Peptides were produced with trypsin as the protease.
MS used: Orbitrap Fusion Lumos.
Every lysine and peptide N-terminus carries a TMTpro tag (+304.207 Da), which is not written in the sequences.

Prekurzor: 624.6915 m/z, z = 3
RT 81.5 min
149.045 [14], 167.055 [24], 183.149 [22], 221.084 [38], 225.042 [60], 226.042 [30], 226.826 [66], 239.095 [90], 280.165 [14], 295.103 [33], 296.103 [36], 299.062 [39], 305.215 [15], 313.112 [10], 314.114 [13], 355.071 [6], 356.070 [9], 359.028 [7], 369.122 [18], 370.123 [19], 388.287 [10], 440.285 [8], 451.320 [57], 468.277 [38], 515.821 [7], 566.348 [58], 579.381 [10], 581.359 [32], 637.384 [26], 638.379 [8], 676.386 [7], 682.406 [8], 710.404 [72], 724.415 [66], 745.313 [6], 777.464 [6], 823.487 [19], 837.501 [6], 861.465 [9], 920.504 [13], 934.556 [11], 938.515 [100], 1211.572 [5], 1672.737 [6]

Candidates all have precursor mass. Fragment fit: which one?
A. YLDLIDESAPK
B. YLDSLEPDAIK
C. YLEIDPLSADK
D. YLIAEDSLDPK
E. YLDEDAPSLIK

Answer: C, YLEIDPLSADK. Count the b and y ions that match: 3 for A, 3 for B, 11 for C, 3 for D and 3 for E.

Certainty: 99%
Marked peaks:
whole tag 305.215
a1 440.285
y1 451.320
b1 468.277
y2 566.348
b2 581.359
y3 637.384
a3 682.406
b3 710.404
y4 724.415
b4 823.487
y5 837.501
b5-18 920.504
y6 934.556
b5 938.515